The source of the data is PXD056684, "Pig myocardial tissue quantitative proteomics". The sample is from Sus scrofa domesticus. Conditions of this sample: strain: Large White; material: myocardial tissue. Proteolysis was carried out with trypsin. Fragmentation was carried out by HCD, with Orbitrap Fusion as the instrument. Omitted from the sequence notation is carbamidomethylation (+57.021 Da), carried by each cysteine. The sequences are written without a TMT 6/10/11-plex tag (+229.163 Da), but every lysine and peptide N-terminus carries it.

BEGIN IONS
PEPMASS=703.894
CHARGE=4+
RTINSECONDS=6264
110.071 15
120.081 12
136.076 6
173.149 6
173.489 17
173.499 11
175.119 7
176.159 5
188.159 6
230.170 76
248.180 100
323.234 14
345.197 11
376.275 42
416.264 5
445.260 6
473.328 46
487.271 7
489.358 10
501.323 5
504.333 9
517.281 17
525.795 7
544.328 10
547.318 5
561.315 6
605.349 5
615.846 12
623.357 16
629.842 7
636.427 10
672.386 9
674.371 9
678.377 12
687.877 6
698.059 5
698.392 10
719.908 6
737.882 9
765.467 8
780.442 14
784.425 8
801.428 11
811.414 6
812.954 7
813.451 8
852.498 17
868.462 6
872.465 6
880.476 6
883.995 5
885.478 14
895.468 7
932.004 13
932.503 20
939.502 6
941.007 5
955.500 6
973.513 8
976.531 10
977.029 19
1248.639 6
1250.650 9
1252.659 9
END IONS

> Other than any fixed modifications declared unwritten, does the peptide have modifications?
Negative.

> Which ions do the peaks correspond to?
m/z 376.28: y1
m/z 504.33: y2
m/z 780.44: y4
m/z 895.47: y5
m/z 719.91: y7^2+
m/z 784.43: y8^2+
m/z 501.32: b5^2+
m/z 623.36: b7^2+
m/z 687.88: b8^2+
m/z 678.38: b11^3+
m/z 120.08: immonium F
m/z 230.17: intact tag

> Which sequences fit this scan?
ALTKEEDEWKDFEQK - 0.99